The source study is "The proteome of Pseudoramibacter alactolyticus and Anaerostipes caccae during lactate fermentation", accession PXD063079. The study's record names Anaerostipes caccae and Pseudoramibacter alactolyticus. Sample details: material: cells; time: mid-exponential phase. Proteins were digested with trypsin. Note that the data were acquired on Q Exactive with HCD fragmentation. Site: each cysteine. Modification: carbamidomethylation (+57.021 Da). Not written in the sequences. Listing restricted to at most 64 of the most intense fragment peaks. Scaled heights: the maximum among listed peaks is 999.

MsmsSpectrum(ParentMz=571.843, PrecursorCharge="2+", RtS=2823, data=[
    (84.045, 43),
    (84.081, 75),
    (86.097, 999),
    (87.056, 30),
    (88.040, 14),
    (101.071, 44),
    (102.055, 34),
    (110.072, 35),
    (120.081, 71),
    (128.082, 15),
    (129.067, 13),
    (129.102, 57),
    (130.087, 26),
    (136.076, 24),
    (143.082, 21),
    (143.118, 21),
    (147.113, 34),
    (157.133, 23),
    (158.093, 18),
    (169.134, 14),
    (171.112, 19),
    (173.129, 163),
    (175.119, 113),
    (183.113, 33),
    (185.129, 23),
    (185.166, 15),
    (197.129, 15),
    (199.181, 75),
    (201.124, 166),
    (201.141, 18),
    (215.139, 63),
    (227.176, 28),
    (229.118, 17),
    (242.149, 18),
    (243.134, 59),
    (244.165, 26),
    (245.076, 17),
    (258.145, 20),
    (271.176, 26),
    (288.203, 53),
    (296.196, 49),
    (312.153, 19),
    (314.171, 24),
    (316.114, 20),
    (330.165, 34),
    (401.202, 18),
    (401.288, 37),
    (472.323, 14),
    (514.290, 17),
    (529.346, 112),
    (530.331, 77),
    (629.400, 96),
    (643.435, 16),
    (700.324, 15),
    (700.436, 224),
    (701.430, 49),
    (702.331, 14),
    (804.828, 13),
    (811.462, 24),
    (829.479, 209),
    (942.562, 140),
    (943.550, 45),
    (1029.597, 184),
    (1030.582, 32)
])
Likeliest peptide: ISLEAVEILR, probability 99%
Mods: none
Molecular formula: C51H91N13O16
Calculated mass: 1141.6707 Da
Explained intensity: 76%
Cleavages seen: 9 of 9
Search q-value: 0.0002
Protein match: Farnesyl diphosphate synthase (ANACAC_01711, B0MDR8)
Species: Anaerostipes caccae
Precursor neutral mass: 1141.671 Da
Residues whose order the peaks leave open: none
Assigned peaks:
- 84.045: imm. E-H2O
- 86.097: imm. L/I
- 102.055: imm. E
- 143.118: AV-CO internal
- 158.093: y1-NH3
- 171.112: AV internal
- 173.129: a2
- 175.119: y1
- 183.113: b2-H2O
- 199.181: IL-CO internal
- 201.124: b2
- 215.139: LE-CO internal
- 227.176: IL internal
- 229.118: VE internal
- 243.134: LE internal
- 271.176: y2-NH3
- 288.203: y2
- 296.196: b3-H2O
- 312.153: SLE-H2O internal
- 314.171: LEA internal
- 330.165: SLE internal
- 401.202: SLEA internal
- 401.288: y3
- 514.290: b5
- 530.331: y4
- 629.400: y5
- 700.436: y6
- 811.462: y7-H2O
- 829.479: y7
- 942.562: y8
- 1029.597: y9